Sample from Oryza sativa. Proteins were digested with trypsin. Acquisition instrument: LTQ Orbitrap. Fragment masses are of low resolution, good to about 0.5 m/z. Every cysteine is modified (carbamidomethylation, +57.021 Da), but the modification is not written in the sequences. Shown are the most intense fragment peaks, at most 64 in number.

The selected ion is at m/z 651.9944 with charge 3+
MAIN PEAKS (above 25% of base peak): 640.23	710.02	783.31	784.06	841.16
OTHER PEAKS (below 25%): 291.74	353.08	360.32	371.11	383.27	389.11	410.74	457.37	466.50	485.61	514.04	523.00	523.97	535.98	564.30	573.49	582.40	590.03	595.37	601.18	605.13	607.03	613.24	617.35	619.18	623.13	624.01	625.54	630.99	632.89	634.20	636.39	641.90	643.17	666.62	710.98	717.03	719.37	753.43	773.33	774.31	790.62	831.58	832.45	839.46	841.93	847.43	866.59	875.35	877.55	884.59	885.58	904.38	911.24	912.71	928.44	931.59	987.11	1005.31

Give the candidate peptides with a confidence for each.
1. (ac)-GSSDFSWTLPDHPKLPK (near certain)

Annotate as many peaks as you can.
582.40 is y5 | 719.37 is y6 | 931.59 is y8 | 466.50 is y8(2+) | 523.00 is y9(2+) | 573.49 is y10(2+) | 666.62 is y11(2+) | 710.02 is y12(2+) | 783.31 is y13(2+) | 841.16 is y14(2+) | 884.59 is y15(2+) | 619.18 is y16(3+) | 389.11 is b4 | 623.13 is b6 | 371.11 is b4-18 | 605.13 is b6-18

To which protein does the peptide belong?
phosphoglycerate mutase (2,3-diphosphoglycerate-independent) (Os05g0482700, B9FKT5), residues 2 to 18.

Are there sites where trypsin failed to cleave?
Cleavage was missed after K14, for a total of 1.

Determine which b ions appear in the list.
b4 and b6.